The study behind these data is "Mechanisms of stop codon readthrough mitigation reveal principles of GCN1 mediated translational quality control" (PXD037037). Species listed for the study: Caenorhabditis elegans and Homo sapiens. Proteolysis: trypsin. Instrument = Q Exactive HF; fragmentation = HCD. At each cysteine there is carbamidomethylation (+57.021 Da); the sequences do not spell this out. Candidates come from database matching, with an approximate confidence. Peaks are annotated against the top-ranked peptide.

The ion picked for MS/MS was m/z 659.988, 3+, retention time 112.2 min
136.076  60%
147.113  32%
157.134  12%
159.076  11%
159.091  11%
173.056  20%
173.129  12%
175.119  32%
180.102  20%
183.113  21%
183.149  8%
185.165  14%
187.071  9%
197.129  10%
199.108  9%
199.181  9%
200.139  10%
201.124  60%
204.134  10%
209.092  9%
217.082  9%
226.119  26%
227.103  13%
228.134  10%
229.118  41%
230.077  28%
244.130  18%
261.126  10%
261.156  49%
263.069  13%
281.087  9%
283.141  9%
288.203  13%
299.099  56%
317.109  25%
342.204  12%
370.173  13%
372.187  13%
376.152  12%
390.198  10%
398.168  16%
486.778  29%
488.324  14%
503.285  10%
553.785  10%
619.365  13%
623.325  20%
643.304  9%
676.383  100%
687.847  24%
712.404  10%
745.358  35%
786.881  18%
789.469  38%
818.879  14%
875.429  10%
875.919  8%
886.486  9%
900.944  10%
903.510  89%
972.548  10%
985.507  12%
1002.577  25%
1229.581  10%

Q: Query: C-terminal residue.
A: K (lysine).

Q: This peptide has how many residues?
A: 17 residues in total.

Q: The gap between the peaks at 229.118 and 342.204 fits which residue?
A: The gap amounts to 113.086; the matching residue is leucine or isoleucine (L/I) at residue mass 113.084.

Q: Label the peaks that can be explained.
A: 147.113 y1, 201.124 a2, 229.118 b2, 244.130 y2-NH3, 261.156 y2, 342.204 b3, 372.187 y3-H2O, 376.152 internal DLM[+15.9949], 390.198 y3, 486.778 y8++, 503.285 y4, 623.325 y11++, 687.847 y12++, 745.358 y13++, 786.881 y14-CH4SO++, 818.879 y14++, 972.548 y8

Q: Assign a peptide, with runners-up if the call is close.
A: LDLM[+15.9949]DEGTDAREILENK (confidence 99%)